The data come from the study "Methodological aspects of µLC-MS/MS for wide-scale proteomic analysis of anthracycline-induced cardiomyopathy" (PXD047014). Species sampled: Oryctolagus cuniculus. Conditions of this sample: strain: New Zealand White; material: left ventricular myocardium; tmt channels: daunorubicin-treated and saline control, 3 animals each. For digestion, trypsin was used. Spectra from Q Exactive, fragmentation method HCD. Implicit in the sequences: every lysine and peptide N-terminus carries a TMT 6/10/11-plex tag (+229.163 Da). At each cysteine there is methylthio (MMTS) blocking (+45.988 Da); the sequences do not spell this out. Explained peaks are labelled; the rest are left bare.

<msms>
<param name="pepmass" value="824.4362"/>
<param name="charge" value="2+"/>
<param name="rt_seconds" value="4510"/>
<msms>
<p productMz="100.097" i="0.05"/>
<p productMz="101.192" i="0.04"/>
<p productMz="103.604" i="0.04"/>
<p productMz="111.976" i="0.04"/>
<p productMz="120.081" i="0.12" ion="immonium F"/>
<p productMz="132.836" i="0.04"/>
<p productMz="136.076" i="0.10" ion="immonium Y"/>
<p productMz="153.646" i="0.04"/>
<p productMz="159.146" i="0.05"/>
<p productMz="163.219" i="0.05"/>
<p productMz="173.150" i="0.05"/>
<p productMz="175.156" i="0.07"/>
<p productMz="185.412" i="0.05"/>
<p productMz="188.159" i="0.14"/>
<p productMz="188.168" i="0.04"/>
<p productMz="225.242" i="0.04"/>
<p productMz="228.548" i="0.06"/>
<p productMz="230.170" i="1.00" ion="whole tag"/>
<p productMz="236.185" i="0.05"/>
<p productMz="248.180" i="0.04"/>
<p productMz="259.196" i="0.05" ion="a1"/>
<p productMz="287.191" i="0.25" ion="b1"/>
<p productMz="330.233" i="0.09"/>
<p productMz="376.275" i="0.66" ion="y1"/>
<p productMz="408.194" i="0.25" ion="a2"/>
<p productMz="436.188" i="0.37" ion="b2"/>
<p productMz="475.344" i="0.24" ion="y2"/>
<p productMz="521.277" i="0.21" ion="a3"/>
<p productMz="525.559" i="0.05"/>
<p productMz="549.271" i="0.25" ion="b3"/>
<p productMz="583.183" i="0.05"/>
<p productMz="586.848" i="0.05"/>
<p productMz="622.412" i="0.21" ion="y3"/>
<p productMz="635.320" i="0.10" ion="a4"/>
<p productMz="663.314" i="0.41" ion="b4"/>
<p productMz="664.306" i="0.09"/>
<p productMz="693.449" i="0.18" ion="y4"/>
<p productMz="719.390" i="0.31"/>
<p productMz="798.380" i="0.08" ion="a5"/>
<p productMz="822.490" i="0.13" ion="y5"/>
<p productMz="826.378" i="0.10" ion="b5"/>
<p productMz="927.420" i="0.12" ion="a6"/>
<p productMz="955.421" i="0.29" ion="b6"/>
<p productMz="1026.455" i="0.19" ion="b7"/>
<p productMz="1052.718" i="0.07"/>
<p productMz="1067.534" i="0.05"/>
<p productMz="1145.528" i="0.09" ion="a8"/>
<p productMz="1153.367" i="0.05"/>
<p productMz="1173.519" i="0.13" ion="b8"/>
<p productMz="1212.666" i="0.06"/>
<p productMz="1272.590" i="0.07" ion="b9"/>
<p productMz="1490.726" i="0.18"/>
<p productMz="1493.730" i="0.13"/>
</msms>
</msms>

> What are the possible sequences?
GCINYEAFVK [99%]

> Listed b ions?
b1, b2, b3, b4, b5, b6, b7, b8 and b9.